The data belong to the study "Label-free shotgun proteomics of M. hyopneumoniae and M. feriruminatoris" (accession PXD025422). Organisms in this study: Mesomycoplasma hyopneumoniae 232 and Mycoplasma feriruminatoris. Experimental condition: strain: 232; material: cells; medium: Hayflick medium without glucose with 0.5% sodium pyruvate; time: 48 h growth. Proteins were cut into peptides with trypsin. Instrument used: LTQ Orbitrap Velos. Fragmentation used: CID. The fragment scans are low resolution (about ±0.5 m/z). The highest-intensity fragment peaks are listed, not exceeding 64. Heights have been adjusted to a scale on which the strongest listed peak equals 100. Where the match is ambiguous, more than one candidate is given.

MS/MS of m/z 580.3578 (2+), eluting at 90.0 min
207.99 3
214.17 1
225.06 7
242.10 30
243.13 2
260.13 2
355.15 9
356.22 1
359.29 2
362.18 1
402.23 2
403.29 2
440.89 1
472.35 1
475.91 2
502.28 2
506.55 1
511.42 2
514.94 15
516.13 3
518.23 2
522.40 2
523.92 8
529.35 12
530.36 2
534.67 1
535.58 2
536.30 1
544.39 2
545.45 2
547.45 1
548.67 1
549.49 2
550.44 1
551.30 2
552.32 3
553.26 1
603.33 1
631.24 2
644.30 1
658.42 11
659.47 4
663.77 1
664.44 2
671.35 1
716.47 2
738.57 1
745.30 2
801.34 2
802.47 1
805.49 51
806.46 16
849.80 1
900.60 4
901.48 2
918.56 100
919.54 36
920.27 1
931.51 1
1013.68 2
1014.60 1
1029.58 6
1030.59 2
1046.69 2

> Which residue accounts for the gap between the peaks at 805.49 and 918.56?
Peak-to-peak difference 113.07; matches leucine or isoleucine (L/I), residue mass 113.08.

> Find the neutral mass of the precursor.
Using (m/z − 1.00728) × 2, the mass is 1158.701 Da.

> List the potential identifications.
IQIFEGLVIK
Reliability: 99%

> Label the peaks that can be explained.
y8: 918.56
y7: 805.49
y8 isotope: 919.54
b2: 242.10
y7 isotope: 806.46
y9-H2O²⁺: 514.94
y5: 529.35
y6: 658.42
b3: 355.15
y9²⁺: 523.92
b2-NH3: 225.06
y9-NH3: 1029.58
y6 isotope: 659.47
y3: 359.29
y5 isotope: 530.36
y9: 1046.69
b9: 1013.68
b5: 631.24
b7: 801.34
y9-NH3 isotope: 1030.59
b3 isotope: 356.22
b7 isotope: 802.47
b9 isotope: 1014.60